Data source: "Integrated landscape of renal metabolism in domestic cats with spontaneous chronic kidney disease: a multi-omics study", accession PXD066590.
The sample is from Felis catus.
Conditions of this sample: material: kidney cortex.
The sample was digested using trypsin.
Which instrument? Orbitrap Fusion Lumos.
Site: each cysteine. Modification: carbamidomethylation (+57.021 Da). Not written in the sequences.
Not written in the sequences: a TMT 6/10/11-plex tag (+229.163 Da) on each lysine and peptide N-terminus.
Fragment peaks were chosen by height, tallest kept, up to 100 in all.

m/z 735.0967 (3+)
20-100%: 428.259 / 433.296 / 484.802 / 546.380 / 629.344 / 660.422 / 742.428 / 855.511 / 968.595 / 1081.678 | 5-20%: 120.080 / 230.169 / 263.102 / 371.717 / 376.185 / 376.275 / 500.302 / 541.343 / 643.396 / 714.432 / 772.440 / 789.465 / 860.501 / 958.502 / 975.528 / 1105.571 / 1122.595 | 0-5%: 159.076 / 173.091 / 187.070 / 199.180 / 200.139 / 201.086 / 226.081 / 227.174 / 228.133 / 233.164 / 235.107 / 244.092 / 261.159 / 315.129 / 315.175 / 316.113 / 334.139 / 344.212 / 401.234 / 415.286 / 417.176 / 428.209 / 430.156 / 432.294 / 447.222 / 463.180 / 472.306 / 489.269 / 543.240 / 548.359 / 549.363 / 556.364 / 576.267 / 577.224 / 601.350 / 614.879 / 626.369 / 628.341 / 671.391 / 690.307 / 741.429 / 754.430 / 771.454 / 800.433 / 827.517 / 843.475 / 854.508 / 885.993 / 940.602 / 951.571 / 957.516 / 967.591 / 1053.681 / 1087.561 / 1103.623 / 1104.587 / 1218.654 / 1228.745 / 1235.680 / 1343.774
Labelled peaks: 376.275: y(1) +K, 433.296: y(2) +G, 546.380: y(3) +L, 660.422: y(4) +N, 789.465: y(5) +E, 860.501: y(6) +A, 975.528: y(7) +D, 1122.595: y(8) +F, 1235.680: y(9) +L, 344.212: b(1) +N, 401.234: b(2) +G, 500.302: b(3) +V, 629.344: b(4) +E, 742.428: b(5) +I, 855.511: b(6) +L, 968.595: b(7) +L, 1081.678: b(8) +L, 1228.745: b(9) +F, 1343.774: b(10) +D, 415.286: y(2)-H2O, 643.396: y(4)-NH3, 771.454: y(5)-H2O, 772.440: y(5)-NH3, 843.475: y(6)-NH3, 957.516: y(7)-H2O, 958.502: y(7)-NH3, 1104.587: y(8)-H2O, 1105.571: y(8)-NH3, 1218.654: y(9)-NH3, 951.571: b(7)-NH3, 472.306: a(3), 601.350: a(4), 714.432: a(5), 827.517: a(6), 940.602: a(7), 1053.681: a(8), 159.076: DA-CO internal, 173.091: AE-CO internal, 187.070: DA internal, 199.180: IL-CO internal, 200.139: NL-CO internal, 201.086: AE internal, 226.081: EN-H2O internal, 227.174: IL internal, 228.133: NL internal, 233.164: LF-CO internal, 235.107: FD-CO internal, 244.092: EN internal, 261.159: LF internal, 263.102: FD internal, 315.129: AEN internal, 316.113: DAE internal, 334.139: FDA internal, 376.185: LFD internal, 428.209: AENL internal, 430.156: DAEN internal, 447.222: LFDA internal, 463.180: FDAE internal, 489.269: LLFD internal, 120.080: imm F, 230.169: whole tag
First choice: NGVEILLLFDAENLGK
Confidence in the match: 99%
Other possibilities: none found
Modifications: only the fixed ones; Chemical formula: C95[13C]8H169N21[15N]2O29; Precursor error: +0.8 ppm; Explained intensity: 85%; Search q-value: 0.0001; Species: Felis catus